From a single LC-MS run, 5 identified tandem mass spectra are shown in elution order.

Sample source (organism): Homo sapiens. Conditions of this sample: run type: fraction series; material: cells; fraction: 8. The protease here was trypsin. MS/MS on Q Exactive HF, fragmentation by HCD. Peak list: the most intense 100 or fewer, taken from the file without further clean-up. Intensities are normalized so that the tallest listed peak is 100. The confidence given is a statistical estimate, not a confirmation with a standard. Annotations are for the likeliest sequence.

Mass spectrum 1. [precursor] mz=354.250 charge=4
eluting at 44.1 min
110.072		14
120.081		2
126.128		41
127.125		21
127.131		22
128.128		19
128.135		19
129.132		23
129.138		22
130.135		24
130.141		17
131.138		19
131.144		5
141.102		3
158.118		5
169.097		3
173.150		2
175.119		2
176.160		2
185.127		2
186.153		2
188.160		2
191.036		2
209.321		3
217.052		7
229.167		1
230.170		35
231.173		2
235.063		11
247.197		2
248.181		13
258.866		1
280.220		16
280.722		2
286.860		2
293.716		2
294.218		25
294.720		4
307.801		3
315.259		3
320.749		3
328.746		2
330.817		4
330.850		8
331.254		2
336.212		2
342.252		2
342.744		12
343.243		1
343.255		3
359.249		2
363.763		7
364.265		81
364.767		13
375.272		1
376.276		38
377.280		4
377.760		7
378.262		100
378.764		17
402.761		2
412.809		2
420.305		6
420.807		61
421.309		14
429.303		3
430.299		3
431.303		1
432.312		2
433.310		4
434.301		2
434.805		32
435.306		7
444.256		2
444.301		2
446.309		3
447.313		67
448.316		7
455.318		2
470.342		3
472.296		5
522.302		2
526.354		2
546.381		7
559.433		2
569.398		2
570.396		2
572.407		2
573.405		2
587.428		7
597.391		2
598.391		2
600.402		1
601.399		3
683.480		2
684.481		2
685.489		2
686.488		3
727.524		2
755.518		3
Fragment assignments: b3 2+ (378.262); y2 (447.313); reporter ion (126.128); y1 (376.276); intact tag (230.170); b4 2+ (434.805); b1 2+ (294.218); reporter ion (130.135); reporter ion (129.132); reporter ion (127.131); reporter ion (129.138); reporter ion (127.125); reporter ion (128.135); reporter ion (131.138); reporter ion (128.128); reporter ion (130.141); b3 2+ M+1 (378.764); b2 2+ (342.744); y2 M+1 (448.316); b1 (587.428); y3 (546.381); b4 2+ M+1 (435.306); reporter ion (131.144); b1 2+ M+1 (294.720); y1 M+1 (377.280); b3 (755.518); PA internal (169.097); y2-H2O (429.303); PA-CO internal (141.102); AL internal (185.127); intact tag M+1 (231.173); a1 (559.433); a3 (727.524); y1-NH3 (359.249); b2 2+ M+1 (343.243)
Peptide matches:
1. (tmt)-K(tmt)PALVAK(tmt) (very high)

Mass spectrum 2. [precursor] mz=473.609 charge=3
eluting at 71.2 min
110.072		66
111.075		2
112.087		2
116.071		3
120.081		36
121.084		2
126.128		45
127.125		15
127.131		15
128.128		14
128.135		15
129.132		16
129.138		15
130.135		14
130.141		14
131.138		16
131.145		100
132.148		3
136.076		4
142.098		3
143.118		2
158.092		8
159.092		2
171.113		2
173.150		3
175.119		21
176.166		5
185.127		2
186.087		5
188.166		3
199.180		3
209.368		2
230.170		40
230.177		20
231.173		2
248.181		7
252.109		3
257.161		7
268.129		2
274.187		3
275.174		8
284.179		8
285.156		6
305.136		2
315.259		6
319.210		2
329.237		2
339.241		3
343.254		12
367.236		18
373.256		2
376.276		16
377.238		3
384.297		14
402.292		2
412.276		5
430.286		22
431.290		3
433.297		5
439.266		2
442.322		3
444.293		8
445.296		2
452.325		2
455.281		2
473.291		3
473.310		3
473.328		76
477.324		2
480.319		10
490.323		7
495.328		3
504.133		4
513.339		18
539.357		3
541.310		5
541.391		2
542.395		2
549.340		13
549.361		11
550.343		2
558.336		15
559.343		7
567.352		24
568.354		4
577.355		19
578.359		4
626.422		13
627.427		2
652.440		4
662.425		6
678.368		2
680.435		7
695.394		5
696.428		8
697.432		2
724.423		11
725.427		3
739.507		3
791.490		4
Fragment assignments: reporter ion (131.145); Imm-H (110.072); reporter ion (126.128); intact tag (230.170); Imm-F (120.081); b2 (430.286); y1 (175.119); b3 (577.355); reporter ion (129.132); reporter ion (131.138); reporter ion (128.135); y5 (558.336); reporter ion (129.138); reporter ion (127.131); reporter ion (127.125); reporter ion (130.141); reporter ion (130.135); reporter ion (128.128); b1 (343.254); b4 (724.423); a3 (549.361); y4 (444.293); a4 (696.428); y1-NH3 (158.092); y2-NH3 (257.161); y5 M+1 (559.343); NAV internal (285.156); a1 (315.259); y6 (695.394); y5-NH3 (541.310); b2-H2O (412.276); NA internal (186.087); b3 M+1 (578.359); HN internal (252.109); reporter ion M+1 (132.148); b4 M+1 (725.427); b2 M+1 (431.290); y2 (274.187); Imm-H M+1 (111.075); AV internal (171.113); intact tag M+1 (231.173); a2 (402.292); y3 (373.256); Imm-R-NH3 (112.087); y6-NH3 (678.368); y4 M+1 (445.296); AV-CO internal (143.118); Imm-F M+1 (121.084); a4 M+1 (697.432)
Peptide matches:
1. (tmt)-ISFFHNAVVR (very high)

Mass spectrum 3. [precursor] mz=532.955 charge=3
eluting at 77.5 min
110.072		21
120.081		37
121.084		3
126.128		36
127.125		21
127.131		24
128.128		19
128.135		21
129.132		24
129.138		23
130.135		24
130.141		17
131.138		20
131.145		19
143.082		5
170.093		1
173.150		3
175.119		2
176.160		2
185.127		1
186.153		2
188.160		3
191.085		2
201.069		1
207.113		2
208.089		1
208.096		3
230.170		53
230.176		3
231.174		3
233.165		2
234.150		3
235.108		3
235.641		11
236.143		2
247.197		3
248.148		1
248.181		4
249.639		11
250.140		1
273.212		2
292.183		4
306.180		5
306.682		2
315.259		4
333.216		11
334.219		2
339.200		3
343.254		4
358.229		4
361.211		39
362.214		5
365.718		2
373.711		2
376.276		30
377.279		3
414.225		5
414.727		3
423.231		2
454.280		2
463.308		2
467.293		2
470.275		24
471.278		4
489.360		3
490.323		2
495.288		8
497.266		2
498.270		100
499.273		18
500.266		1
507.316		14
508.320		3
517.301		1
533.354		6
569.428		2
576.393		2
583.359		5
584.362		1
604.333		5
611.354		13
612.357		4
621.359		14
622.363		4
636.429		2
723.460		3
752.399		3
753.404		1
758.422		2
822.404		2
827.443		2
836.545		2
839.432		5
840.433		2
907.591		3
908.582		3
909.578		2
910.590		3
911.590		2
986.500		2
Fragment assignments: b2 (498.270); intact tag (230.170); b1 (361.211); Imm-F (120.081); reporter ion (126.128); y1 (376.276); reporter ion (129.132); reporter ion (127.131); a2 (470.275); reporter ion (130.135); reporter ion (129.138); Imm-H (110.072); reporter ion (127.125); reporter ion (128.135); reporter ion (131.138); reporter ion (131.145); reporter ion (128.128); b2 M+1 (499.273); reporter ion (130.141); y3 (621.359); y2 (507.316); b3 (611.354); a1 (333.216); b2 2+ (249.639); b1 M+1 (362.214); y3-NH3 (604.333); b5-H2O 2+ (414.225); y5 (839.432); b3 2+ (306.180); a3 (583.359); a2 M+1 (471.278); y3 M+1 (622.363); b3 M+1 (612.357); y1 M+1 (377.279); y4 (752.399); Imm-F M+1 (121.084); FS internal (235.108); intact tag M+1 (231.174); y2 M+1 (508.320); b5-H2O 2+ M+1 (414.727); b4 (758.422); FS-CO internal (207.113); y5 M+1 (840.433); b5-H2O (827.443); b3 2+ M+1 (306.682); y5-NH3 (822.404); a1 M+1 (334.219); y6 (986.500); b5 2+ (423.231); y4 M+1 (753.404); b2 2+ M+1 (250.140); a3 M+1 (584.362)
Peptide matches:
1. (tmt)-MHIFSMNMK(tmt) (very high)

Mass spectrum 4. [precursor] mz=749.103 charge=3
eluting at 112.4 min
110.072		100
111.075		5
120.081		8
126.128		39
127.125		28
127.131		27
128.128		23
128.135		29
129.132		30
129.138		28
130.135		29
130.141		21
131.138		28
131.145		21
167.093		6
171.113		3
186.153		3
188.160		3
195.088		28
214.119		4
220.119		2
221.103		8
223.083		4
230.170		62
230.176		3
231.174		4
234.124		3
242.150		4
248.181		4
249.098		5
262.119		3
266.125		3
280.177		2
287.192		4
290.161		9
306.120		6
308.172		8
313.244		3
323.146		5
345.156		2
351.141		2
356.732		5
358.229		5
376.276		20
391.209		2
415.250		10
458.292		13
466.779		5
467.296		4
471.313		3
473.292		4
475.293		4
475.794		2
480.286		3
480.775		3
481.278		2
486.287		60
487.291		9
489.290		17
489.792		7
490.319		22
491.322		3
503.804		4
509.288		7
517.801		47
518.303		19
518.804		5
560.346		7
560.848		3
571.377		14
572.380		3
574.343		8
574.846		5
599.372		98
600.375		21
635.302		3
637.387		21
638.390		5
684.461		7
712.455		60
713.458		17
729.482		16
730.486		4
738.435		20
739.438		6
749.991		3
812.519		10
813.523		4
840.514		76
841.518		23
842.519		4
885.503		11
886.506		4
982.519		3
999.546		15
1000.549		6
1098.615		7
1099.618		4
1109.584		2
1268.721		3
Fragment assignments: Imm-H (110.072); b5 (599.372); b7 (840.514); intact tag (230.170); b6 (712.455); b4 (486.287); b9 2+ (517.801); reporter ion (126.128); reporter ion (129.132); reporter ion (128.135); reporter ion (130.135); reporter ion (127.125); reporter ion (131.138); HG internal (195.088); reporter ion (129.138); reporter ion (127.131); reporter ion (128.128); b7 M+1 (841.518); y2 (490.319); b5 M+1 (600.375); y3 (637.387); reporter ion (131.145); reporter ion (130.141); y1 (376.276); y4 (738.435); b9 2+ M+1 (518.303); b6 M+1 (713.458); b8 2+ (489.290); y6 (999.546); a5 (571.377); a4 (458.292); y5 (885.503); b3 (415.250); a7 (812.519); b4 M+1 (487.291); HGL internal (308.172); b10 2+ (574.343); Imm-F (120.081); y7 (1098.615); a6 (684.461); b9-NH3 2+ (509.288); b8 2+ M+1 (489.792); y6 M+1 (1000.549); HG-CO internal (167.093); y4 M+1 (739.438); b2 (358.229); QHG internal (323.146); y3 M+1 (638.390); Imm-H M+1 (111.075); b10 2+ M+1 (574.846); b9 2+ M+2 (518.804); LQ internal (242.150); intact tag M+1 (231.174); VN internal (214.119); b1 (287.192); y2-NH3 (473.292); y7 M+1 (1099.618); a7 M+1 (813.523); b7 M+2 (842.519); y5 M+1 (886.506); b8-NH3 2+ (480.775); y2 M+1 (491.322); y9 (1268.721); NF internal (262.119); QH internal (266.125); b8-H2O 2+ (480.286); NF-CO internal (234.124); y6-NH3 (982.519); GL internal (171.113); a5 M+1 (572.380); b8-NH3 2+ M+1 (481.278)
Peptide matches:
1. (tmt)-GAGALLQHGLVNFTFNK(tmt) (very high)

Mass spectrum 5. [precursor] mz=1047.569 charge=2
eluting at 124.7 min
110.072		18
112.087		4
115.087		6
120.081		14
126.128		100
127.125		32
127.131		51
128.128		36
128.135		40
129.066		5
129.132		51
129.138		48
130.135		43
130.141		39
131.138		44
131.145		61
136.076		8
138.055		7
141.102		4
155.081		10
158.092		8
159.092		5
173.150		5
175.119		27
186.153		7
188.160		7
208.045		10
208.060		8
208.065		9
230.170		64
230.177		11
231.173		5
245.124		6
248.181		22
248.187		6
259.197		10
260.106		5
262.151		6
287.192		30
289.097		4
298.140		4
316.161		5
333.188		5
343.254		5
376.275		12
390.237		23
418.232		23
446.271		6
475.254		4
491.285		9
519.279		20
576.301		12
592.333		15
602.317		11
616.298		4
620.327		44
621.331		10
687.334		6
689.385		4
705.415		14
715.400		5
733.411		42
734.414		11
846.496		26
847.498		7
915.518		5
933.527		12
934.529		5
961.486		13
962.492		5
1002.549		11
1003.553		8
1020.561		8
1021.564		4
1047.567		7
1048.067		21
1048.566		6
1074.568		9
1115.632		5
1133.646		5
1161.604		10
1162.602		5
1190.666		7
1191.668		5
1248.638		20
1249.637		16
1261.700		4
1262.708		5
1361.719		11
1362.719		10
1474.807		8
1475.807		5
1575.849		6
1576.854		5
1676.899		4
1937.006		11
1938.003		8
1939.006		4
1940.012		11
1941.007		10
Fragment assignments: reporter ion (126.128); intact tag (230.170); reporter ion (131.145); reporter ion (127.131); reporter ion (129.132); reporter ion (129.138); b4 (620.327); reporter ion (131.138); reporter ion (130.135); b5 (733.411); reporter ion (128.135); reporter ion (130.141); reporter ion (128.128); reporter ion (127.125); b1 (287.192); y1 (175.119); b6 (846.496); b2 (418.232); a2 (390.237); y12 (1248.638); b3 (519.279); y12 M+1 (1249.637); a4 (592.333); a5 (705.415); y9 (961.486); b7 (933.527); b8-H2O (1002.549); b5 M+1 (734.414); y13 (1361.719); b4-H2O (602.317); y11 (1161.604); b4 M+1 (621.331); a1 (259.197); y13 M+1 (1362.719); a3 (491.285); y10 (1074.568); y14 (1474.807); y1-NH3 (158.092); b8 (1020.561); b8-H2O M+1 (1003.553); p 2+ (1047.567); b10 (1190.666); b6 M+1 (847.498); y4 (446.271); y2-NH3 (245.124); y2 (262.151); y15 (1575.849); y15 M+1 (1576.854); y11 M+1 (1162.602); y3 (333.188); y14 M+1 (1475.807); b9-H2O (1115.632); GA internal (129.066); C(cam)V internal (260.106); b9 (1133.646); y9 M+1 (962.492); b11 M+1 (1262.708); intact tag M+1 (231.173); b7-H2O (915.518); b5-H2O (715.400); y3-NH3 (316.161); b7 M+1 (934.529); b10 M+1 (1191.668); QC(cam) internal (289.097); y16 (1676.899); Imm-R-NH3 (112.087); b11 (1261.700); b8 M+1 (1021.564)
Peptide matches:
1. (tmt)-GMTTLLSSLGAQC(cam)VIASR (very high)